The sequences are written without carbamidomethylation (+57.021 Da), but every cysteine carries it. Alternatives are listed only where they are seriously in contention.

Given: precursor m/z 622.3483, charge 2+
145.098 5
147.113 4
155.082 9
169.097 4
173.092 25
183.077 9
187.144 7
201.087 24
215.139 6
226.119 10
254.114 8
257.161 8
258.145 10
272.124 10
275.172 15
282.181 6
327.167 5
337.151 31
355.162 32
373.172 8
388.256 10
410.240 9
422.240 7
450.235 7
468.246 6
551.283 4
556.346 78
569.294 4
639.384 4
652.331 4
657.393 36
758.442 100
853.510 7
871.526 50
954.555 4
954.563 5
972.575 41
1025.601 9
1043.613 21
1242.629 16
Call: EAATLTTPAIQK
ID confidence: 99%
Mods: none | Chemical formula: C54H94N14O19 | Monoisotopic mass: 1242.6820 Da | Precursor mass error: +0.1 ppm | Intensity explained: 85% | Bond coverage: 9 of 11 | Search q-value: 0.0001 | Species: Trichoplusia ni | Order taken from the database: E1-A2, P8-A9
Ions assigned:
145.098 5 ?
147.113 4 y(1)
155.082 9 ?
169.097 4 PA internal
173.092 25 a(2)
183.077 9 b(2)-18
187.144 7 TL-28 internal
201.087 24 b(2)
215.139 6 TL internal
226.119 10 ?
254.114 8 b(3)-18
257.161 8 y(2)-18
258.145 10 y(2)-17
272.124 10 b(3)
275.172 15 y(2)
282.181 6 PAI internal
327.167 5 ?
337.151 31 ?
355.162 32 b(4)-18
373.172 8 b(4)
388.256 10 y(3)
410.240 9 PAIQ internal
422.240 7 ?
450.235 7 ?
468.246 6 b(5)-18
551.283 4 ?
556.346 78 y(5)
569.294 4 b(6)-18
639.384 4 y(6)-18
652.331 4 ?
657.393 36 y(6)
758.442 100 y(7)
853.510 7 y(8)-18
871.526 50 y(8)
954.555 4 ?
954.563 5 y(9)-18
972.575 41 y(9)
1025.601 9 y(10)-18
1043.613 21 y(10)
1242.629 16 ?

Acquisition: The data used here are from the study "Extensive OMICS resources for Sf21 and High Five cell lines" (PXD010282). Species listed for the study: Spodoptera frugiperda and Trichoplusia ni. Sample details: strain: High Five; material: cells; extract: tryptic peptides, high pH reversed-phase prefractionated; method: MaxQuant Andromeda peak list, HCD FTMS. Proteolytic enzyme: trypsin. The peak lists were processed by MaxQuant, which moves fragments of known charge to their 1+ m/z.